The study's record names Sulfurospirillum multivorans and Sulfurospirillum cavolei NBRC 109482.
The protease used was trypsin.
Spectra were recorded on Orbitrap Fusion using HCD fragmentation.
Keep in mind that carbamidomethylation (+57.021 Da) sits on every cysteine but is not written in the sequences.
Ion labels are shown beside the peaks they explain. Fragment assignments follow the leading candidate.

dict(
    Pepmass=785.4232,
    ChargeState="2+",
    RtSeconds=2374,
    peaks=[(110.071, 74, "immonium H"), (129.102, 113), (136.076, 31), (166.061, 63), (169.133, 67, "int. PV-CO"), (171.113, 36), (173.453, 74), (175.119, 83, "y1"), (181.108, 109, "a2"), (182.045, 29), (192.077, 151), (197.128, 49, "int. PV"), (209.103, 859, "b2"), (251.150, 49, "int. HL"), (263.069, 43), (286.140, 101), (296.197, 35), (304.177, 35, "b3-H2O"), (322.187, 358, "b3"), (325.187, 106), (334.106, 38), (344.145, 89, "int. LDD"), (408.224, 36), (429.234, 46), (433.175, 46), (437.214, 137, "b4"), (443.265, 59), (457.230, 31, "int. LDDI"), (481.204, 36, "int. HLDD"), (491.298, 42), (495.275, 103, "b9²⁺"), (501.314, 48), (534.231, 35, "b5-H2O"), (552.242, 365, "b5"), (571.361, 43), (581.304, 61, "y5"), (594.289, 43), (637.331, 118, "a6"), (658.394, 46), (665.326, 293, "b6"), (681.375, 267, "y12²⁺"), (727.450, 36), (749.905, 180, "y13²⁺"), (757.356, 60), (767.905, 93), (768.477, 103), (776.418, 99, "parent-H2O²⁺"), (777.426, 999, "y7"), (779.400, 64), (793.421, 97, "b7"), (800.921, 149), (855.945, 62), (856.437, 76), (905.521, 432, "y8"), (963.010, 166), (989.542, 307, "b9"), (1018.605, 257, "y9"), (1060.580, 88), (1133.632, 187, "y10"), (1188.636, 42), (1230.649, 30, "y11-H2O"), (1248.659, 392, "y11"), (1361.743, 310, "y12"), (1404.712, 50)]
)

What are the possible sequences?
AHLDDIKPVSTFAR (high)

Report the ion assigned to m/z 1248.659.
Assignment for m/z 1248.659: y11, i.e. the last 11 residues (DDIKPVSTFAR), charge 1+.

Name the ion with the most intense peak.
The ion y7 accounts for m/z 777.426: the last 7 residues (PVSTFAR), charge 1+.

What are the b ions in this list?
b2, b3, b4, b5, b6, b7 and b9.